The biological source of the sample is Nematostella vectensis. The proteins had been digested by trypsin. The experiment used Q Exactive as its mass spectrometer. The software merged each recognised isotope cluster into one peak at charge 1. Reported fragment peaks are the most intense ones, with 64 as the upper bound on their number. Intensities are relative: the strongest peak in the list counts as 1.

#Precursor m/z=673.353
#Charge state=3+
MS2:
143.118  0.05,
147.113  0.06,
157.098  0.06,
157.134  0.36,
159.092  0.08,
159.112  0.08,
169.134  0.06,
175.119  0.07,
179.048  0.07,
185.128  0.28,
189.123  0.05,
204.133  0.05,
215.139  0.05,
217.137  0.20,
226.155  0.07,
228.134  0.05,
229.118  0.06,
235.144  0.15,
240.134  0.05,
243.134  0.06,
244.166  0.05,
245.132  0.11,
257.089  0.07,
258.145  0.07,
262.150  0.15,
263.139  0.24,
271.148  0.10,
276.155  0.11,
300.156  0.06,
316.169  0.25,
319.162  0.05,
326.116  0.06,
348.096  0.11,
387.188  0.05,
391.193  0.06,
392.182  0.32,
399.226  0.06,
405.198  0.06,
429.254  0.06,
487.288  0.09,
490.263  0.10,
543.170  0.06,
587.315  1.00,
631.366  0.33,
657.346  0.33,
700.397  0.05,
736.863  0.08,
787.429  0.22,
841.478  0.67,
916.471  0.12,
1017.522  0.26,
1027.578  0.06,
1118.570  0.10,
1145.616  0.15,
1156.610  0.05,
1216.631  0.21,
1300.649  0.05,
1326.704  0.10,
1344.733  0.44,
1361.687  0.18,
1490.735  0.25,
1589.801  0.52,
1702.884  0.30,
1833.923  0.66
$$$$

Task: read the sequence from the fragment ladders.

The 3+ precursor at m/z 673.353 corresponds to a neutral mass of 2017.037 Da.

y ions: C-terminus first, starting mass water plus a proton (19.018):
y1 175.119: +156.101 = R
y2 262.150: +87.031 = S
y3 391.193: +129.043 = E
y4 490.263: +99.070 = V
y5 587.315: +97.052 = P
y6 700.397: +113.082 = L/I
y7 787.429: +87.032 = S
y8 916.471: +129.042 = E
y9 1017.522: +101.051 = T
y10 1145.616: +128.094 = K
y12 1361.687: +216.071 = perhaps D + T, or E + S (order unknown)
y13 1490.735: +129.048 = E
y14 1589.801: +99.066 = V
y15 1702.884: +113.083 = L/I
y16 1833.923: +131.039 = M
Difference between MH+ and the last y ion: 184.12 = perhaps A + L/I (order unknown)

b-ion ladder, read starting at the N-terminus, from a single proton (1.007):
b2 185.128: +184.121 = perhaps A + L/I (order unknown)
b3 316.169: +131.041 = M
b4 429.254: +113.085 = L/I

The steps fix (184.121 Da)MLVE(216.071 Da)KTESLPVESR, where a mass stands for residues that they leave open. L is written for L/I.

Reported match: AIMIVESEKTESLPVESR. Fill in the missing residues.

184.121: AI, 184.121 by calculation
216.071: SE, 216.075 by calculation
The whole peptide comes to 2017.040 Da, against 2017.037 measured.

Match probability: 99%
Explained peaks:
157.134 a2+
175.119 y1+
185.128 b2+
217.137 internal IM-CO
229.118 internal VE
240.134 internal EK-H2O
245.132 internal IM
258.145 internal EK
262.150 y2+
316.169 b3+
391.193 y3+
429.254 b4+
490.263 y4+
587.315 y5+
700.397 y6+
736.863 y13-H2O++
787.429 y7+
916.471 y8+
1017.522 y9+
1145.616 y10+
1300.649 b12-H2O+
1361.687 y12+
1490.735 y13+
1589.801 y14+
1702.884 y15+
1833.923 y16+